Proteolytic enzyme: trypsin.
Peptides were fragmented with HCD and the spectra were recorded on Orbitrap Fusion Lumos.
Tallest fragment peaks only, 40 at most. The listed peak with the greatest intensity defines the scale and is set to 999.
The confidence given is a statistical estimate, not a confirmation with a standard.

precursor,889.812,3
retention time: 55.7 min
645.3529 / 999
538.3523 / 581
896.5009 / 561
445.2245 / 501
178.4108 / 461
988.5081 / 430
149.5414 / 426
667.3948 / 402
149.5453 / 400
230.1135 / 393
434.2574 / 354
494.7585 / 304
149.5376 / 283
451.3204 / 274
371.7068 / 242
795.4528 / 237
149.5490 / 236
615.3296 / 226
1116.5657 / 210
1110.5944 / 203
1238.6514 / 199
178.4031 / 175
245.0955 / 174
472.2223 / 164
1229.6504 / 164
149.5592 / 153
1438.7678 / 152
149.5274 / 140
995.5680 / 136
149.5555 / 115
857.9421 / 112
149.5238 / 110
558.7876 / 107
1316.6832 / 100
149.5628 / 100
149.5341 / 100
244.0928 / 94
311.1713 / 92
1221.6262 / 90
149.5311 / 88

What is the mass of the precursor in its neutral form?
Subtract 1.00728 from the m/z and multiply the result by 3: 2666.414 Da.

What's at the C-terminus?
Lysine, i.e. K.

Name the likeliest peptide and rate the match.
[TMTpro]-EPNPM[Oxidation]VQLSIQDVTQESK[TMTpro] (confidence 99%)

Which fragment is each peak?
230.11 = internal-TQ; 244.09 = internal-QD; 245.10 = internal-PM[Oxidation]; 434.26 = b1; 451.32 = y1; 472.22 = internal-PM[Oxidation]VQ; 538.35 = y2; 645.35 = b3; 667.39 = y3; 795.45 = y4; 896.50 = y5; 988.51 = b6; 995.57 = y6; 1110.59 = y7; 1116.57 = b7; 1221.63 = y8-NH3; 1229.65 = b8; 1238.65 = y8; 1316.68 = b9; 1438.77 = y10

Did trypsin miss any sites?
No missed sites.

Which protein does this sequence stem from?
Extended synaptotagmin-1 (ESYT1, Q9BSJ8), residues 498 to 515.

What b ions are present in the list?
b1, b3, b6, b7, b8 and b9.

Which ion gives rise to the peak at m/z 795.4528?
Assignment for m/z 795.4528: y4, i.e. the last 4 residues (QESK), charge 1+.